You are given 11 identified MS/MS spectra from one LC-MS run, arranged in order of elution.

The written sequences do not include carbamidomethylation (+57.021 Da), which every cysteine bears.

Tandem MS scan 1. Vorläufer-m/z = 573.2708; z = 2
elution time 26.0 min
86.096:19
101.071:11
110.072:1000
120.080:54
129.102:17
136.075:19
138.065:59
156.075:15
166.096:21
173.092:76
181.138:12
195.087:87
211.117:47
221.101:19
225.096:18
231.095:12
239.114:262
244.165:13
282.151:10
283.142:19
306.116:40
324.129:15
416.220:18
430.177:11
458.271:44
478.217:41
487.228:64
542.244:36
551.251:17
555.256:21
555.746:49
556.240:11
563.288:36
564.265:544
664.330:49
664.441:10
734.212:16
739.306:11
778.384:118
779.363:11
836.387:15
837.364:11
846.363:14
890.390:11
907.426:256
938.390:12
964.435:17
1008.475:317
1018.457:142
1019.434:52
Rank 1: HTENTFSRPG
Estimated probability: 99%
Molecular formula: C48H72N16O17
Source protein: Caldesmon (CALD1, Q05682)
Location: 505-514
Marked peaks:
110.072 H immonium
120.080 F immonium
173.092 y2
211.117 a2
221.101 b2-18
231.095 int TE
239.114 b2
282.151 y5(2+)
416.220 y4
478.217 b8-18(2+)
487.228 b8(2+)
563.288 y5
564.265 prec-18(2+)
778.384 y7
890.390 y8-17
907.426 y8
1008.475 y9

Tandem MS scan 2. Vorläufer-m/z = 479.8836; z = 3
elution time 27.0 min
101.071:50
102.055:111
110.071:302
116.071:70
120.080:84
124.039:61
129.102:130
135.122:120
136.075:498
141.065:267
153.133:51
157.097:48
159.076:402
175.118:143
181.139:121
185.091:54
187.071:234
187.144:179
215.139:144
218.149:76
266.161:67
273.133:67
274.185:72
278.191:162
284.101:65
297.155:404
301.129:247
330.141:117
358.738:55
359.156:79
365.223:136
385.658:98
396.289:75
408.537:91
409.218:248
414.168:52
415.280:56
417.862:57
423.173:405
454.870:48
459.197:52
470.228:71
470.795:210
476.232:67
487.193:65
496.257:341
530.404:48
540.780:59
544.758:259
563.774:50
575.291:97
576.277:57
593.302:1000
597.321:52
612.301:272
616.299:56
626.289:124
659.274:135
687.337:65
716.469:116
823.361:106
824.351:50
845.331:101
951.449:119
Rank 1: GEYHKDDPSSFR
Estimated probability: 99%
Molecular formula: C62H88N18O22
Source protein: Protein transport protein Sec23A (SEC23A, Q15436)
Location: 558-569
Marked peaks:
102.055 E immonium
110.071 H immonium
120.080 F immonium
136.075 Y immonium
157.097 int PS-28
159.076 a2
175.118 y1
185.091 int PS
187.071 b2
266.161 int HK
273.133 int YH-28
297.155 y5(2+)
301.129 int YH
359.156 int KDD
409.218 y3
414.168 b7-18(2+)
417.862 y10(3+)
423.173 b7(2+)
459.197 a4
476.232 y8(2+)
487.193 b4
544.758 y9(2+)
575.291 y5-18
576.277 y5-17
593.302 y5
626.289 y10(2+)
823.361 y7
951.449 y8

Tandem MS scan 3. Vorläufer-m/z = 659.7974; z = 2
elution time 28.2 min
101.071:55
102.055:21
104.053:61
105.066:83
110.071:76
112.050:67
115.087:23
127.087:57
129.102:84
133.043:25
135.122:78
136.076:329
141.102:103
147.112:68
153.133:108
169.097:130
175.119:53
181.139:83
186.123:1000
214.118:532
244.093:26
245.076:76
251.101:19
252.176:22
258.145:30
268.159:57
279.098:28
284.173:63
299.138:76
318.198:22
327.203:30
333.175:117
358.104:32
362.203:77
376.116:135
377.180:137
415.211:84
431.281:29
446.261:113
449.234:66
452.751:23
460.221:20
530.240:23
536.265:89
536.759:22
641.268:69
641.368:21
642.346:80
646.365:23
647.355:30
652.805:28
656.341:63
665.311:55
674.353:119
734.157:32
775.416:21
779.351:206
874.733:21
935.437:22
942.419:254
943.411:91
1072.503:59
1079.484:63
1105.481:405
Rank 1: NVYYNESSSQK
Estimated probability: 99%
Molecular formula: C56H83N15O22
Source protein: Tubulin beta-6 chain (TUBB6, Q9BUF5)
Location: 48-58
Marked peaks:
101.071 Q immonium
102.055 E immonium
129.102 y1-18
136.076 Y immonium
147.112 y1
186.123 a2
214.118 b2
244.093 int NE
258.145 y2-17
362.203 y3
377.180 b3
449.234 y4
536.265 y5
665.311 y6
779.351 y7
942.419 y8
1105.481 y9

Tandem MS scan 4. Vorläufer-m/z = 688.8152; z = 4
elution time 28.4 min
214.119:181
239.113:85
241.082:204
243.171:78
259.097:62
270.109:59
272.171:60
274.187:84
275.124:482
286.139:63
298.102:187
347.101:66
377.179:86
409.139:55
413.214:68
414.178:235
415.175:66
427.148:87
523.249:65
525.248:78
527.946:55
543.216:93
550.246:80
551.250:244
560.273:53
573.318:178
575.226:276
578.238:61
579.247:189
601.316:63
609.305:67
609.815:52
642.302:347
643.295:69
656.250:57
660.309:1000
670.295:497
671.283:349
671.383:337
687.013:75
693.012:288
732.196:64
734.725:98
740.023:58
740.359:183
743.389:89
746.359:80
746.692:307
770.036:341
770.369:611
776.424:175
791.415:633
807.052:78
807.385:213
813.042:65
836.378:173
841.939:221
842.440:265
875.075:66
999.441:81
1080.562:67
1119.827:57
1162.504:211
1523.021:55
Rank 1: EGEEACGEAHTPPAVHSNHAPVTQAR
Estimated probability: 90%
Molecular formula: C113H174N38O41S
Source protein: Vasorin (VASN, Q6EMK4)
Location: 545-570
Marked peaks:
298.102 b3-18
347.101 int CGE
427.148 b4-18
527.946 y15(3+)
609.305 y11(2+)
642.302 y24(4+)
671.383 y6
693.012 y20(3+)
746.359 y21(3+)
770.036 y22(3+)
770.369 y22(3+) iso1
791.415 y15(2+)
813.042 y23(3+)
836.378 b24(3+)
841.939 y16(2+)
842.440 y16(2+) iso1
875.075 y25(3+)
1080.562 y10

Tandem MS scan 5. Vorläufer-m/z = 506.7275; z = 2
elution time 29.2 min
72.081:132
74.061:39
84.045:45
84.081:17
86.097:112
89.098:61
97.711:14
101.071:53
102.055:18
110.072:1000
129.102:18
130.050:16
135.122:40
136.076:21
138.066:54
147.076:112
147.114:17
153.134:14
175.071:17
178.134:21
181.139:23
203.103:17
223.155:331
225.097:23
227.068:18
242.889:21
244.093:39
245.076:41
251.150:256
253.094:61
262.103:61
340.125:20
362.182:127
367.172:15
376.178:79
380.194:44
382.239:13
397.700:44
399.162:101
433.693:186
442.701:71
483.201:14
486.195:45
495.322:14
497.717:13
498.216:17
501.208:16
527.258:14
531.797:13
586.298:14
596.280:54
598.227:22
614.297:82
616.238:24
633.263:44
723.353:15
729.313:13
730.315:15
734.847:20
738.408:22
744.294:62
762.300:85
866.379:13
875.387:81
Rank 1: HLEFSHDQ
Estimated probability: 99%
Molecular formula: C44H61N13O15
Source protein: N-acetylneuraminate-9-phosphate synthase (NANS, Q9NR45)
Location: 87-94
Marked peaks:
84.045 E-18 immonium
86.097 L/I immonium
101.071 Q immonium
102.055 E immonium
110.072 H immonium
130.050 y1-17
147.076 y1
223.155 a2
225.097 int SH
244.093 y2-18
245.076 y2-17
251.150 b2
253.094 int HD
262.103 y2
340.125 int SHD
362.182 b3-18
367.172 b6-18(2+)
376.178 b6(2+)
380.194 b3
399.162 y3
433.693 b7(2+)
486.195 y4
497.717 prec-18(2+)
498.216 prec-17(2+)
501.208 int EFSH
527.258 b4
586.298 a5
596.280 b5-18
614.297 b5
616.238 y5-17
633.263 y5
744.294 y6-18
762.300 y6
866.379 b7
875.387 y7

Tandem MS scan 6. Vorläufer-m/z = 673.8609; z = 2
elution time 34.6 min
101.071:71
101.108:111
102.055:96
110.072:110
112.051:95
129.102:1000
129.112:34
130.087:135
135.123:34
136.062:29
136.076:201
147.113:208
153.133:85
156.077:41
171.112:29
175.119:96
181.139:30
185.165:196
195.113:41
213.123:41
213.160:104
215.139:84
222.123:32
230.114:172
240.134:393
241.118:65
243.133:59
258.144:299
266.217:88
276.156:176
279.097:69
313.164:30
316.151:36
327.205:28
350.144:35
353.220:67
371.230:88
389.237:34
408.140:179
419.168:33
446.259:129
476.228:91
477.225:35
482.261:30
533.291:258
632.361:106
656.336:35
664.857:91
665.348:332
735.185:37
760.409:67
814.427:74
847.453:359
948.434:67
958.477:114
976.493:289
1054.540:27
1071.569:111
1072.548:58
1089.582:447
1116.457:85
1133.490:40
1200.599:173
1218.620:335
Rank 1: KELESQVSGLEK
Estimated probability: 99%
Molecular formula: C57H99N15O22
Source protein: Ribosome-binding protein 1 (RRBP1, Q9P2E9)
Location: 990-1001
Marked peaks:
101.071 Q immonium
101.108 a1
102.055 E immonium
129.102 y1-18
130.087 y1-17
147.113 y1
171.112 int GL
215.139 int EL-28
240.134 b2-18
241.118 b2-17
243.133 int EL
258.144 b2
276.156 y2
353.220 b3-18
371.230 b3
389.237 y3
446.259 y4
482.261 b4-18
533.291 y5
632.361 y6
664.857 prec-18(2+)
665.348 prec-17(2+)
760.409 y7
814.427 b7
847.453 y8
958.477 b9
976.493 y9
1054.540 b10-17
1071.569 b10
1072.548 y10-17
1089.582 y10
1200.599 b11
1218.620 y11

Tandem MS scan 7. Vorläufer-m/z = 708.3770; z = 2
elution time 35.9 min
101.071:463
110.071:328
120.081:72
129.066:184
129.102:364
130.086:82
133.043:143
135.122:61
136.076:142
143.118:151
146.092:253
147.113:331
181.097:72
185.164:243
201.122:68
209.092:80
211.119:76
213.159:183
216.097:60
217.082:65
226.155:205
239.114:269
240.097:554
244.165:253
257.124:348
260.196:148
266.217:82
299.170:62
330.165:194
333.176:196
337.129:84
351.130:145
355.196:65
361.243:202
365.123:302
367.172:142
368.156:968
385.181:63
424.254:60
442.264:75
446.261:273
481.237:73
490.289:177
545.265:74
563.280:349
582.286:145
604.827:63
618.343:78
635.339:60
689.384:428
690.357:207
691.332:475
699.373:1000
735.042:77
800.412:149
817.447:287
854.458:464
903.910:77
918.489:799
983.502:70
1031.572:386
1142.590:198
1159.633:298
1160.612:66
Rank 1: QQQLTQAQETLK
Estimated probability: 99%
Molecular formula: C59H102N18O22
Source protein: Transducin beta-like protein 2 (TBL2, Q9Y4P3)
Location: 429-440
Marked peaks:
101.071 a1
129.102 y1-18
130.086 y1-17
147.113 y1
239.114 b2-18
240.097 b2-17
257.124 b2
260.196 y2
361.243 y3
367.172 b3-18
368.156 b3-17
385.181 b3
481.237 b4-17
490.289 y4
582.286 b5-17
618.343 y5
635.339 y11-18(2+)
689.384 y6
699.373 prec-18(2+)
800.412 y7-17
817.447 y7
918.489 y8
1031.572 y9
1142.590 y10-17
1159.633 y10

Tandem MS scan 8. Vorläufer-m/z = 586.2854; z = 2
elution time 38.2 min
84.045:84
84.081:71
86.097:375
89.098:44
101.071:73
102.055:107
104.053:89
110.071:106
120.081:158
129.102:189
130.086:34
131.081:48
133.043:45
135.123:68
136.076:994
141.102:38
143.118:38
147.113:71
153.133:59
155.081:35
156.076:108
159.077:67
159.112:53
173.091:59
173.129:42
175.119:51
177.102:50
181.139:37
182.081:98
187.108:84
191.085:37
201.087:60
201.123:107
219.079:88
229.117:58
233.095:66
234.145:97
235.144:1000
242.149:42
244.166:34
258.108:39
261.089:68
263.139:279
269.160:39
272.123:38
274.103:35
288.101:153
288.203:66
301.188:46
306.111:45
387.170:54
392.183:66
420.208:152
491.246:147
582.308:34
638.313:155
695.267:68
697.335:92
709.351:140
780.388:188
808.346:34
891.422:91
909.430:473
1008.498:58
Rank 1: YVEAAFAGESK
Estimated probability: 99%
Molecular formula: C53H78N12O18
Source protein: Neprilysin (MME, P08473)
Location: 427-437
Marked peaks:
84.045 E-18 immonium
84.081 K-17 immonium
102.055 E immonium
120.081 F immonium
129.102 y1-18
130.086 y1-17
136.076 Y immonium
147.113 y1
173.091 int EA-28
201.087 int EA
201.123 int VE-28
229.117 int VE
234.145 y2
235.144 a2
258.108 int AGE
263.139 b2
272.123 int EAA
274.103 int GES
392.183 b3
420.208 y4
491.246 y5
638.313 y6
709.351 y7
780.388 y8
891.422 y9-18
909.430 y9
1008.498 y10

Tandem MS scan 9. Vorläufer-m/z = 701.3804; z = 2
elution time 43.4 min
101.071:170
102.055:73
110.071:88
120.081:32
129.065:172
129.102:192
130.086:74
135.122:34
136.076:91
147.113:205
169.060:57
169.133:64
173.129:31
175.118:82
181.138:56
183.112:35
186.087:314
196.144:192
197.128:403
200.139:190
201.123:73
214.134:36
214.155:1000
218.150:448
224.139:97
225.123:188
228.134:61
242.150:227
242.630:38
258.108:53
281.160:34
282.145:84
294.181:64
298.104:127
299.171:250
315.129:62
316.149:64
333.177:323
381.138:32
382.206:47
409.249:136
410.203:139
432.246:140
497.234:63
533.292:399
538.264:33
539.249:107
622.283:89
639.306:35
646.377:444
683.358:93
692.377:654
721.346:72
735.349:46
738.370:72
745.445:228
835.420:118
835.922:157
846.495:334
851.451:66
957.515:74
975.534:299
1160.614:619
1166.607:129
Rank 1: QIGQETVITVDAK
Estimated probability: 99%
Molecular formula: C60H104N16O22
Source protein: Filamin-C (FLNC, Q14315)
Location: 1659-1671
Marked peaks:
101.071 a1
102.055 E immonium
129.102 y1-18
130.086 y1-17
147.113 y1
186.087 int GQ
200.139 y2-18
201.123 y2-17
214.155 a2
218.150 y2
224.139 b2-18
225.123 b2-17
242.150 b2
258.108 int QE
281.160 b3-18
282.145 b3-17
299.171 b3
315.129 int GQE
316.149 y3-17
333.177 y3
410.203 b4-17
432.246 y4
533.292 y5
538.264 b5-18
539.249 b5-17
639.306 b6-18
646.377 y6
692.377 prec-18(2+)
738.370 b7-18
745.445 y7
846.495 y8
975.534 y9
1160.614 y11
1166.607 b11-18

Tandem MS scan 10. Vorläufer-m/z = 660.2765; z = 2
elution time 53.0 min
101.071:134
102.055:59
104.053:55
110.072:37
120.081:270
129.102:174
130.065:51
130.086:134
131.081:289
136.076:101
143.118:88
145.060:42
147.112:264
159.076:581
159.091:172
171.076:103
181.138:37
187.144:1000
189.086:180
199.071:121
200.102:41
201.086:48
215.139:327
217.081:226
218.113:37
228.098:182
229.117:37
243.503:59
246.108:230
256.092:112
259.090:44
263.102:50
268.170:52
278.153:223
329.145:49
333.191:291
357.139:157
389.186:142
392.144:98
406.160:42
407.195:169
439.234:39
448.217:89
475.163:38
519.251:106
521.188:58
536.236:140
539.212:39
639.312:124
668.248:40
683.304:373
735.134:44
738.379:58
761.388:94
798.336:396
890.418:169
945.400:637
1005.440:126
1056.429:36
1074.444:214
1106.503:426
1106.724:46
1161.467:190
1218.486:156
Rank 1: TGSEFDFEEMK
Estimated probability: 99%
Molecular formula: C57H82N12O22S
Source protein: Rab GDP dissociation inhibitor beta (GDI2, P50395)
Location: 425-435
Marked peaks:
102.055 E immonium
104.053 M immonium
120.081 F immonium
129.102 y1-18
130.086 y1-17
131.081 a2
145.060 int GS
147.112 y1
159.076 b2
189.086 int SE-28
199.071 int SE-18
217.081 int SE
218.113 a3
228.098 b3-18
246.108 b3
259.090 int EE
263.102 int FD
278.153 y2
357.139 b4-18
389.186 y3-18
392.144 int EFD
406.160 int FEE
407.195 y3
521.188 int DFEE
536.236 y4
539.212 int EFDF
683.304 y5
798.336 y6
945.400 y7
1056.429 y8-18
1074.444 y8
1161.467 y9
1218.486 y10

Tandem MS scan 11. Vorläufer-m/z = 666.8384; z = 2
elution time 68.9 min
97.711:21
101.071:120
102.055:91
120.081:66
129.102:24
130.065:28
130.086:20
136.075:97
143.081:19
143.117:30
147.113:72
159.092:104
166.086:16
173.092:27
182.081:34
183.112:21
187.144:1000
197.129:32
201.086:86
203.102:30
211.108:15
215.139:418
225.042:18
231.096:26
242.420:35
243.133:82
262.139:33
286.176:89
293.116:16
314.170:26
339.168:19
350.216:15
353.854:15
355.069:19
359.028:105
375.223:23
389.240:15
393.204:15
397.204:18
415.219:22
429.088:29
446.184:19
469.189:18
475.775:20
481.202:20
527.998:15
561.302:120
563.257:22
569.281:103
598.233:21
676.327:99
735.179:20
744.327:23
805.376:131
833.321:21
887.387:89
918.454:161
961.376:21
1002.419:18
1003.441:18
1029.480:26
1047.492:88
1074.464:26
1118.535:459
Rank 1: TLAEIEDWLDK
Estimated probability: 99%
Molecular formula: C60H93N13O21
Source protein: Myoferlin (MYOF, Q9NZM1)
Location: 750-760
Marked peaks:
102.055 E immonium
129.102 y1-18
130.086 y1-17
147.113 y1
159.092 W immonium
173.092 int AE-28
187.144 a2
197.129 b2-18
201.086 int AE
215.139 b2
243.133 int EI
262.139 y2
286.176 b3
314.170 int LAE
375.223 y3
397.204 b4-18
415.219 b4
561.302 y4
676.327 y5
805.376 y6
918.454 y7
1029.480 y8-18
1047.492 y8
1118.535 y9

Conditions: Source organism: Homo sapiens. Which fragmentation method? HCD.